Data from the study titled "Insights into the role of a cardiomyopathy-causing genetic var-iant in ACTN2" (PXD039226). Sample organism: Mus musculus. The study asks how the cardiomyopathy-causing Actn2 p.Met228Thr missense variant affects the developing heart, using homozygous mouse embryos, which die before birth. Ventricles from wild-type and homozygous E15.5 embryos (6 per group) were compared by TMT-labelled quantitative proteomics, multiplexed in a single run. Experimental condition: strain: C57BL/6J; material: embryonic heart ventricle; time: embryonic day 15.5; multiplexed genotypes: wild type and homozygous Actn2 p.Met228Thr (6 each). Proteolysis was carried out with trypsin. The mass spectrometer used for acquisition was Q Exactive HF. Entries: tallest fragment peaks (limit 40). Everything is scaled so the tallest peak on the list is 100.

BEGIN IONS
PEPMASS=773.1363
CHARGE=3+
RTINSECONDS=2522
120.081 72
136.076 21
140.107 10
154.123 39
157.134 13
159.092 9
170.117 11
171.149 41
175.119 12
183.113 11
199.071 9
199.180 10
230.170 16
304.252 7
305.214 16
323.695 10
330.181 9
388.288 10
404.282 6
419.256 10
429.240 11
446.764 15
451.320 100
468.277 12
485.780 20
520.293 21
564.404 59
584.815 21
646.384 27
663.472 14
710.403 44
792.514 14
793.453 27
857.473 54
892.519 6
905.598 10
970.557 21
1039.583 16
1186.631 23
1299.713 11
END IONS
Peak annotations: immonium F 120.081, immonium Y 136.076, tag ion 305.214, y1 451.320, b1 468.277, y2 564.404, y3 663.472, b3 710.403, y4 792.514, b4 857.473, y5 905.598, b5 970.557, b6-H2O 1039.583, b7 1186.631, b8 1299.713
Candidates, best first:
1. (tmtpro)-YLEFISEIIIEVLK(tmtpro), very high, 99%
Calculated mass: 2316.3842 Da
Precursor error: +1.3 ppm
Intensity explained: 56%
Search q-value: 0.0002
Source protein: Myoglobin (Mb, P04247)
Protein's organism: Mus musculus
Neutral mass: 2316.387 Da
Residues the ladder does not order: L2-E3, S6-E7